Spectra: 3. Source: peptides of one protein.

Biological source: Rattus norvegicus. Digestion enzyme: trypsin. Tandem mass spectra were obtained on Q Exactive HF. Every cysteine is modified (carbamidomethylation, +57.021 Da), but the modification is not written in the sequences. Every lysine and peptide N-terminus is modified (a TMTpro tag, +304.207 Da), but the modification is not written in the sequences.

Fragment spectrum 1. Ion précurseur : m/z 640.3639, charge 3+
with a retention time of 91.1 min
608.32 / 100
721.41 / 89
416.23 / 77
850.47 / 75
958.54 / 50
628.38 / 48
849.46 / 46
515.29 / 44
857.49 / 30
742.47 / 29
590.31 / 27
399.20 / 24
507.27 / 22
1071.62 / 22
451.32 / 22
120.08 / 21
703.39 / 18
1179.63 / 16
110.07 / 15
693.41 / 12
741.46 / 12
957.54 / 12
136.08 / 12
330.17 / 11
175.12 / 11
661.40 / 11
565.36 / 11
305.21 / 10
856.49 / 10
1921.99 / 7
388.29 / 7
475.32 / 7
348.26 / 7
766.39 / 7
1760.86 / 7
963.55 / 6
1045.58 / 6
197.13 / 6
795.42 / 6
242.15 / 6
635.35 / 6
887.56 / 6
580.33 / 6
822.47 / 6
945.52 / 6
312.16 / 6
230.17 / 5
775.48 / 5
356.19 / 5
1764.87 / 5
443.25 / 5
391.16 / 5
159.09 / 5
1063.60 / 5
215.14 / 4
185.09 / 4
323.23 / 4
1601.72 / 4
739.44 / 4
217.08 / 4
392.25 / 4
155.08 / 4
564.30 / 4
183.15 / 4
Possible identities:
1) SDTLQITDLLVPGSR 99%
Identified fragments: 608.32 [b3] | 721.41 [b4] | 416.23 [y4] | 628.38 [y6] | 849.46 [b5] | 515.29 [y5] | 590.31 [b3-18] | 399.20 [y4-17] | 507.27 [b2] | 703.39 [b4-18] | 693.41 [a4] | 741.46 [y7] | 957.54 [y9] | 330.17 [internal DTL] | 175.12 [y1] | 305.21 [intact tag] | 856.49 [y8] | 1045.58 [b7-18] | 197.13 [internal VP] | 242.15 [internal LQ] | 580.33 [a3] | 945.52 [b6-17] | 312.16 [internal DTL-18] | 443.25 [internal ITDL] | 1063.60 [b7] | 215.14 [internal TL] | 217.08 [internal DT] | 392.25 [b1] | 155.08 [internal PG]

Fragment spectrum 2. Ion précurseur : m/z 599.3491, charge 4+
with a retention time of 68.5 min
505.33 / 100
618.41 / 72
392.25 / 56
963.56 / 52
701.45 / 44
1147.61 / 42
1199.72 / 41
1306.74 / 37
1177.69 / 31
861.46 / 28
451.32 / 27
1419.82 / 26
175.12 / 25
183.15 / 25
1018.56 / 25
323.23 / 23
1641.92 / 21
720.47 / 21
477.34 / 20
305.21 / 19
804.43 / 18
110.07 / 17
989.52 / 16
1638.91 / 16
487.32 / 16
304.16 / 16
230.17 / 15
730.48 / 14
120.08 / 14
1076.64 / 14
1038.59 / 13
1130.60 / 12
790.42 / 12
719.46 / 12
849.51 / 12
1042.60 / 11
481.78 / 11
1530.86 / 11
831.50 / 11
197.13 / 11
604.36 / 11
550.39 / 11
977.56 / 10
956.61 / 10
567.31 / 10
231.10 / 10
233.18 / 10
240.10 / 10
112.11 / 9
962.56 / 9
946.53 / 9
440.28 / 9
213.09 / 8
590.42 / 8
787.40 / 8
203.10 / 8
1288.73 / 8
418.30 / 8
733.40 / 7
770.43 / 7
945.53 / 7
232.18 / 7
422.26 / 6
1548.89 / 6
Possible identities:
1) SILTEQLETIPKEER 99%
Identified fragments: 505.33 [b2] | 618.41 [b3] | 392.25 [b1] | 701.45 [b4-18] | 175.12 [y1] | 477.34 [a2] | 305.21 [intact tag] | 487.32 [b2-18] | 304.16 [y2] | 719.46 [b4] | 481.78 [y5(2+)] | 962.56 [y5] | 590.42 [a3] | 945.53 [y13(2+)]

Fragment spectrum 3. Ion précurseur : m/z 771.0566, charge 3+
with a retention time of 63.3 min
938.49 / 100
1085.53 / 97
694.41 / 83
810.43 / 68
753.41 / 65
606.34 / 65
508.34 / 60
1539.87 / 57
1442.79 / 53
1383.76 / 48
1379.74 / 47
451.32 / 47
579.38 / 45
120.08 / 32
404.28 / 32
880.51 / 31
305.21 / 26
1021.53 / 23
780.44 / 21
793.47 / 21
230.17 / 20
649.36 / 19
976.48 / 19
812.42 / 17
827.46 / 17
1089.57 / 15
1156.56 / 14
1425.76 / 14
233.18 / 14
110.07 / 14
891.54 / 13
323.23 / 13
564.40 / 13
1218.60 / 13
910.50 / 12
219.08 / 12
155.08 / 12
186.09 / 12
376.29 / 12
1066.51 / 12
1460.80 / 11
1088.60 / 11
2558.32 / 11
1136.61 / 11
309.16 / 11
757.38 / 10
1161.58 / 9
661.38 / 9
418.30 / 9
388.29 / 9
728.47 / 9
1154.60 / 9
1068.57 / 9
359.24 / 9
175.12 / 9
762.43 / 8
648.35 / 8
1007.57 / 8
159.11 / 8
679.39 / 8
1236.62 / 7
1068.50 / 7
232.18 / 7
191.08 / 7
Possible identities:
1) VSDFGQM[+15.9949]ASGMSVDAGK 99%
Identified fragments: 938.49 [b6] | 1085.53 [b7] | 694.41 [y4] | 810.43 [b5] | 753.41 [b4] | 606.34 [b3] | 508.34 [y2] | 451.32 [y1] | 579.38 [y3] | 120.08 [F immonium] | 404.28 [b1] | 880.51 [y6] | 305.21 [intact tag] | 1021.53 [b7-64] | 793.47 [y5] | 1156.56 [b8] | 910.50 [a6] | 219.08 [internal M[+15.9949]A] | 186.09 [internal GQ] | 376.29 [a1] | 1068.57 [y8] | 1236.62 [b10-64] | 1068.50 [b7-17] | 191.08 [internal M[+15.9949]A-28]

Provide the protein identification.
Microtubule-associated protein 2 (Map2, P15146).